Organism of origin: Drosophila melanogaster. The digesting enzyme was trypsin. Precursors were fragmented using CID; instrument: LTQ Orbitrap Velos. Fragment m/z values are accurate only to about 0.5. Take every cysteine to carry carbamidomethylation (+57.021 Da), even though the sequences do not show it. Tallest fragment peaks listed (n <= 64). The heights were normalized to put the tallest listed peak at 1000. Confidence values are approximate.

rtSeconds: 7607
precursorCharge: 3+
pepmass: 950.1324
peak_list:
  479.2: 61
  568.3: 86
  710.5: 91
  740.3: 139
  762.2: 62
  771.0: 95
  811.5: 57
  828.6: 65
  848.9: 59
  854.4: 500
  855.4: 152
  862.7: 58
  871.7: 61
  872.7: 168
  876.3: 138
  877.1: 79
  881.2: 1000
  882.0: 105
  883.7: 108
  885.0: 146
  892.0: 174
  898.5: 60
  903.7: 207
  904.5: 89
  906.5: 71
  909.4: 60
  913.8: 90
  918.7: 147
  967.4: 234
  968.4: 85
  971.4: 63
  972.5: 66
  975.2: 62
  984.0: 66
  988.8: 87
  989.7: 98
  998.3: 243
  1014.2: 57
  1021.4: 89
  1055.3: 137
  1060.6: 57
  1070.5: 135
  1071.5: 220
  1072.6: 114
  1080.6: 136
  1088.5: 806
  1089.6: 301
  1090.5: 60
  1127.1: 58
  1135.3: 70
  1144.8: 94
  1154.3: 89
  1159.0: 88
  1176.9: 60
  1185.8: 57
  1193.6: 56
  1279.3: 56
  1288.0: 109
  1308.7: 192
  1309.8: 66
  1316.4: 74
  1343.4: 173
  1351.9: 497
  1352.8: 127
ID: QHVNSFFEVPQNIDLLLNCTGM(ox)GAK
Certainty: firm
Next best: none in contention
Modified residues: oxidation on M22
Elemental formula: C124H194N34O39S2
Explained intensity: 62%
Observed mass: 2847.375 Da
Stretches of unproven order: Q1-V9, P10-I13, T20-M22, G23-A24
Peak labels: y16^2 = 881.2 | b9 = 1088.5 | y8 = 854.4 | b24^2 = 1351.9 | b9+i = 1089.6 | b17^2 = 998.3 | y9 = 967.4 | b9-NH3 = 1071.5 | y12 = 1308.7 | y8+i = 855.4 | b15^2 = 885.0 | y7 = 740.3 | b18^2 = 1055.3 | y10 = 1080.6 | b9-H2O = 1070.5 | b9-NH3+i = 1072.6 | b22^2 = 1288.0 | b13^2 = 771.0 | y9+i = 968.4 | b19^2 = 1135.3 | y12+i = 1309.8 | b8-NH3 = 972.5 | b14^2 = 828.6 | b8-H2O = 971.4 | y11 = 1193.6